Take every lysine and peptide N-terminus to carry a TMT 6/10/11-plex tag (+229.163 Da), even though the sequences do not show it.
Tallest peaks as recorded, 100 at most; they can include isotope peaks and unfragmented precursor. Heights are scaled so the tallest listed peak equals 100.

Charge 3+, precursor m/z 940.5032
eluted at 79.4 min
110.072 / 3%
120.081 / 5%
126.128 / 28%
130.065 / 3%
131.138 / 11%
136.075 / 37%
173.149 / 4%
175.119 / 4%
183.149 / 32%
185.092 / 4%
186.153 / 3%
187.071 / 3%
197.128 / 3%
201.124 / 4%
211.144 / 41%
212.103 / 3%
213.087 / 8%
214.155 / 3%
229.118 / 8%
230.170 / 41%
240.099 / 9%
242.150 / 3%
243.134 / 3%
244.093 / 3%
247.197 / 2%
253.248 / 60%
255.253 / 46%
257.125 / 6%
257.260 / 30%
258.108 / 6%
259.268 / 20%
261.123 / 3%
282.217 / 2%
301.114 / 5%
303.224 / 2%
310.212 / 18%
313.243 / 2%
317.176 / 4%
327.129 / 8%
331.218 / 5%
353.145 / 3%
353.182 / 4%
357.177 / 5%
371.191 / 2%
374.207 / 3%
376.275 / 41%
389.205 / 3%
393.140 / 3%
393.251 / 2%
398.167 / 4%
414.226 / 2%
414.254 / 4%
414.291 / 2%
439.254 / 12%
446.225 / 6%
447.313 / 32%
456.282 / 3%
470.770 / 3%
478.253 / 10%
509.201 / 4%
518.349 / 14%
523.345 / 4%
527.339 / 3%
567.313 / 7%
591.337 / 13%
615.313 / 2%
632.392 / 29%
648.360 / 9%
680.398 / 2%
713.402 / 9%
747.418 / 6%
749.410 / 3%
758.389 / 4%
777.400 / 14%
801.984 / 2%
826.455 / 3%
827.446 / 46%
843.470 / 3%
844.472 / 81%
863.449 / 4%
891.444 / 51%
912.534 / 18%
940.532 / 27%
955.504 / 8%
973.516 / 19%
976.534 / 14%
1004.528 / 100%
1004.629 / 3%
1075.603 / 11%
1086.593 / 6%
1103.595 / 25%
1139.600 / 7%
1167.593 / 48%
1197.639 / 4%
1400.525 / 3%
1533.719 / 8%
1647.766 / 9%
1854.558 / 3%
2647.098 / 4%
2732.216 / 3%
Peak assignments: reporter ion (126.128); reporter ion (131.138); imm. Y (136.075); internal-PL-28 (183.149); internal-PD-28 (185.092); internal-GE (187.071); internal-VE-28 (201.124); internal-PL (211.144); internal-PD (213.087); internal-QL-28 (214.155); internal-VE (229.118); tag ion (230.170); internal-EQ-18 (240.099); internal-QL (242.150); internal-LE (243.134); internal-EN (244.093); internal-NAA (257.125); internal-EQ (258.108); internal-YP (261.123); internal-GEN (301.114); a1 (303.224); internal-PLV (310.212); internal-PDN (327.129); b1 (331.218); internal-EQL-18 (353.182); internal-ENL (357.177); internal-EQL (371.191); internal-LYP (374.207); y1 (376.275); internal-PDNA (398.167); y6-17^2+ (414.226); b2-64 (414.254); internal-PLVE (439.254); y2 (447.313); b2 (478.253); y3 (518.349); b3-64 (527.339); internal-PLVEQ (567.313); b3 (591.337); y4 (632.392); b4 (648.360); internal-PLVEQL (680.398); b5-64 (713.402); y5 (747.418); a5 (749.410); b5 (777.400); y6-18 (826.455); y6-17 (827.446); y6 (844.472); a6 (863.449); b6 (891.444); b7-64 (940.532); y7-18 (955.504); y7 (973.516); a7 (976.534); b7 (1004.528); y8 (1086.593); b8-64 (1103.595); a8 (1139.600); b8 (1167.593); y9-17 (1197.639)
Best match: TM[Oxidation]LGENLYPLVEQLEPDNAAK (firm)
Modifications: oxidation on M2; Monoisotopic mass: 2818.4828 Da; Mass error: +1.7 ppm; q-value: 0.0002; Species: Pisum sativum

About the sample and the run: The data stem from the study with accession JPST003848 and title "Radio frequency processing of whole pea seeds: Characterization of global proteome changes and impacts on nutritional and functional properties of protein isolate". Sample: Lathyrus oleraceus subsp. oleraceus. Recorded for this sample: material: seed protein isolate. Peptides were produced with trypsin as the protease. The mass spectrometer used for acquisition was Q Exactive.